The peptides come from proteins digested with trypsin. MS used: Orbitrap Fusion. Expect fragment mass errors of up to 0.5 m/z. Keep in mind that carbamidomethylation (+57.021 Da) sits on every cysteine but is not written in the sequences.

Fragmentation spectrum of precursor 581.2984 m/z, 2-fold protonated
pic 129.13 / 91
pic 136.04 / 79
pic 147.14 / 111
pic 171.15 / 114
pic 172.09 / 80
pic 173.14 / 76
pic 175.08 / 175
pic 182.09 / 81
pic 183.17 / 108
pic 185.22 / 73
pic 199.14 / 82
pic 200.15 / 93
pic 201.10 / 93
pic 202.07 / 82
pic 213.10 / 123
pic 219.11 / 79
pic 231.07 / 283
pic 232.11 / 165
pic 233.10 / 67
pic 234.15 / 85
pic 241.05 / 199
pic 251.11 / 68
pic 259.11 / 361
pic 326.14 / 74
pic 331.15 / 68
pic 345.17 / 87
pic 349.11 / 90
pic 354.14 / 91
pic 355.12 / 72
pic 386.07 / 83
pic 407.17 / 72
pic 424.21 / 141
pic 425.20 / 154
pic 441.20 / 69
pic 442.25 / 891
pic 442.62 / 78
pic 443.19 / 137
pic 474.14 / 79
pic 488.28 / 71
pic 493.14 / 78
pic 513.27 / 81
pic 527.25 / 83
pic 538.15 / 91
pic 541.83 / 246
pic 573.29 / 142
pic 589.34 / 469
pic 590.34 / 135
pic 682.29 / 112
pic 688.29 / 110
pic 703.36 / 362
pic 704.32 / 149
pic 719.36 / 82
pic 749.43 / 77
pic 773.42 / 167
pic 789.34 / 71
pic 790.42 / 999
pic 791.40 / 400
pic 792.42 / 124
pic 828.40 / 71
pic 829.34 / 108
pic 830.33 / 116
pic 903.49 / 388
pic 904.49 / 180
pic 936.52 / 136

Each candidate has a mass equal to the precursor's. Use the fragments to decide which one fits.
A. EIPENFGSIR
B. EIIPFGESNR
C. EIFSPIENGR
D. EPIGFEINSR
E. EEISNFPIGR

E
The matched b and y ions number 1 for A, 2 for B, 2 for C, 1 for D and 10 for E.

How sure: 99%
Ion assignments: 790.42 = y7; 442.25 = y4; 589.34 = y5; 791.40 = y7 M+1; 903.49 = y8; 703.36 = y6; 259.11 = b2; 231.07 = a2; 241.05 = b2-H2O; 904.49 = y8 M+1; 175.08 = y1; 773.42 = y7-NH3; 232.11 = y2; 425.20 = y4-NH3; 704.32 = y6 M+1; 573.29 = b5; 424.21 = y4-H2O; 590.34 = y5 M+1; 354.14 = b3-H2O; 345.17 = y3; 789.34 = a7; 441.20 = b4-H2O